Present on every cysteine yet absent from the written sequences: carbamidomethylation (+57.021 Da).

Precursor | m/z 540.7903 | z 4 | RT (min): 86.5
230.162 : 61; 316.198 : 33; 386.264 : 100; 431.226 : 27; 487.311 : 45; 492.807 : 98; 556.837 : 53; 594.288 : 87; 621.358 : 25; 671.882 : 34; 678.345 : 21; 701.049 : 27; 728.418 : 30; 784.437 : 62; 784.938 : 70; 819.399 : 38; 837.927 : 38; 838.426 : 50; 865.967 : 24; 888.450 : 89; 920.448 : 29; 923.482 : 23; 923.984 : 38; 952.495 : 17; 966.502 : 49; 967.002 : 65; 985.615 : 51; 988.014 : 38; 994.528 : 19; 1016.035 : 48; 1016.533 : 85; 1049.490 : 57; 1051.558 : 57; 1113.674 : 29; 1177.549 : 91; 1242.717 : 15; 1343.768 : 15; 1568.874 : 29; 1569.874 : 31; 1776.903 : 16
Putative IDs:
#1 IGAGDYQPTEQDILRTRVK | near certain
Modified residues: none | Formula: C93H154N28O31 | Mass error: -0.6 ppm | Cleavages seen: 11 of 18 | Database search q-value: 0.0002 | Protein: Guanine nucleotide-binding protein G(o) subunit alpha (Gnao1, P18872) | Protein positions: 163-181 | Species: Mus musculus
What each peak is:
z2 230.162
c4 316.198
z3 386.264
c5 431.226
z4 487.311
z8 2+ 492.807
z9 2+ 556.837
c6 594.288
z10 2+ 621.358
z11 2+ 671.882
z13 2+ 784.437
z13 2+ isotope 784.938
c8 819.399
c15 2+ 837.927
c15 2+ isotope 838.426
z14 2+ 865.967
c16 2+ 888.450
c9 920.448
z15 2+ 923.482
z15 2+ isotope 923.984
c17 2+ 966.502
c17 2+ isotope 967.002
z8+H 985.615
c18 2+ 1016.035
c18 2+ isotope 1016.533
c10 1049.490
z9+H 1113.674
c11 1177.549
z10+H 1242.717
z11+H 1343.768
z13+H 1568.874
z13+H isotope 1569.874

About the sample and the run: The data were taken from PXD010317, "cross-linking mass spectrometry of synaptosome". Material from Mus musculus was analysed. Digestion protease: trypsin. Fragment spectra were generated by ETD and measured on LTQ Orbitrap Elite.